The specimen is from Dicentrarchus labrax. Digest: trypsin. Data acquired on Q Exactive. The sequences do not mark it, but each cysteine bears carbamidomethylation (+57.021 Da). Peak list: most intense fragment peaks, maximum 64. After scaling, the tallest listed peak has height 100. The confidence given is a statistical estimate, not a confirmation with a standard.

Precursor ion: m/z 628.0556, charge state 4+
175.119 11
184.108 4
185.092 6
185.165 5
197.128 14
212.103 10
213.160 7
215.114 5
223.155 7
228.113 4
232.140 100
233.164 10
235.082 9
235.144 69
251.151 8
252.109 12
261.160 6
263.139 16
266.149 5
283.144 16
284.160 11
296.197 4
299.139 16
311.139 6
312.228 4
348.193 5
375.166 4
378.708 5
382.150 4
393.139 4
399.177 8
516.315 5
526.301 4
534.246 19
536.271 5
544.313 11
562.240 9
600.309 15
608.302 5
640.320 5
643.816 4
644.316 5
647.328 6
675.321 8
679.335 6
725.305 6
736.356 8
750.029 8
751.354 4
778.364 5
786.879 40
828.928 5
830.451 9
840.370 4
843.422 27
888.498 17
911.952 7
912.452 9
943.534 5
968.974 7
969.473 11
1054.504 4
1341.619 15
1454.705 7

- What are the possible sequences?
  VYYFNHITNASQWERPVGDGR - 99%

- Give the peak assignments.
  175.119 → y1+
197.128 → internal-PV
215.114 → y2-NH3+
223.155 → internal-HI-CO
232.140 → y2+
235.144 → a2+
251.151 → internal-HI
252.109 → internal-NH
263.139 → b2+
283.144 → internal-YF-CO
311.139 → internal-YF
378.708 → y7++
399.177 → internal-FNH
536.271 → y9++
562.240 → internal-YFNH
600.309 → y6+
608.302 → y16+++
643.816 → y11++
644.316 → y11++ M+1
679.335 → y12++
736.356 → y13++
778.364 → y14-NH3++
786.879 → y14++
843.422 → y15++
911.952 → y16++
912.452 → y16++ M+1
968.974 → y17++
969.473 → y17++ M+1
1054.504 → y9-NH3+

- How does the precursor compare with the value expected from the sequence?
  Theoretical m/z = 628.0556, thus error = -0.1 ppm.

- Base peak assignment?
  m/z 232.140 = y2+; the last 2 residues (GR), charge 1+.